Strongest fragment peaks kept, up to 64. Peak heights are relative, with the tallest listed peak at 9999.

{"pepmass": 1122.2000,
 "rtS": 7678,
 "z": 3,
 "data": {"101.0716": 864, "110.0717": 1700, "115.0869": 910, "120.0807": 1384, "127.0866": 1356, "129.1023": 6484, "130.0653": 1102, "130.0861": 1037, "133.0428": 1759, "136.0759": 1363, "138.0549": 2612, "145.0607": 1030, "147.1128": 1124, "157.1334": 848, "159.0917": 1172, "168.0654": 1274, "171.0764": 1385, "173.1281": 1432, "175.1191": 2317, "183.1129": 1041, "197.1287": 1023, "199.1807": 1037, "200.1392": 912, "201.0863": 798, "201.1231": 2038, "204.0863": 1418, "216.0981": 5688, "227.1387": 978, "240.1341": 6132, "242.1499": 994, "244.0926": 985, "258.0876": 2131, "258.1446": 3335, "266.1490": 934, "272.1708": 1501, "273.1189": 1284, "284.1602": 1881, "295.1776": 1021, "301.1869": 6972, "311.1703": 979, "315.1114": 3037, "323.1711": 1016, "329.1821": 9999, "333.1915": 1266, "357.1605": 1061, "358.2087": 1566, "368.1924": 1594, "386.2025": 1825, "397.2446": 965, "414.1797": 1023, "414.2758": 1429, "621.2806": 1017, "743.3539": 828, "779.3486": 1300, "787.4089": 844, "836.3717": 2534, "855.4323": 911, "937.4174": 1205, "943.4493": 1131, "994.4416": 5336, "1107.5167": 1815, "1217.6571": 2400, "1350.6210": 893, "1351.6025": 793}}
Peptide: ISGAIGPC[Carbamidomethyl]VSLNSKGPC[Carbamidomethyl]VSENEIGTGGTC[Carbamidomethyl]QWK picked at isotope +1 (probable, 85%) or another sequence or form (unlikely, 15%)
Molecular formula: C140H227N41O49S3 | Theoretical neutral mass: 3362.5693 Da | Explained intensity: 61% | Bond coverage: 13 of 31 | From protein: Protein transport protein Sec23A (SEC23A, Q15436) | Residues: 416-447 | Precursor neutral mass: 3363.578 Da (M+1 peak) | Order not shown by the fragments: I1-S2, I5-V9, S10-E20, N21-E22, G27-T28, C29-Q30
Peak assignments: 101.0716 immonium Q, 129.1023 y1-H2O, 130.0861 y1-NH3, 133.0428 immonium C(cam), 147.1128 y1, 159.0917 immonium W, 173.1281 a2, 183.1129 b2-H2O, 201.1231 b2, 216.0981 SGA internal, 240.1341 b3-H2O, 242.1499 GAI internal, 258.1446 b3, 273.1189 GTGG internal, 301.1869 a4, 311.1703 b4-H2O, 315.1114 GPC[Carbamidomethyl] internal, 329.1821 b4, 333.1915 y2, 357.1605 PC[Carbamidomethyl]V internal, 414.1797 GPC[Carbamidomethyl]V internal, 621.2806 y4, 779.3486 y6, 836.3717 y7, 855.4323 b9, 937.4174 y8, 994.4416 y9, 1107.5167 y10, 1350.6210 y12

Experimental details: Derived from Homo sapiens. Recorded for this sample: material: primary fibroblasts; treatment: interleukin 1-beta; extract: cytoplasmic fraction; method: Q Exactive, data-dependent, label-free. Protease used: trypsin. Tandem mass spectra were obtained by HCD.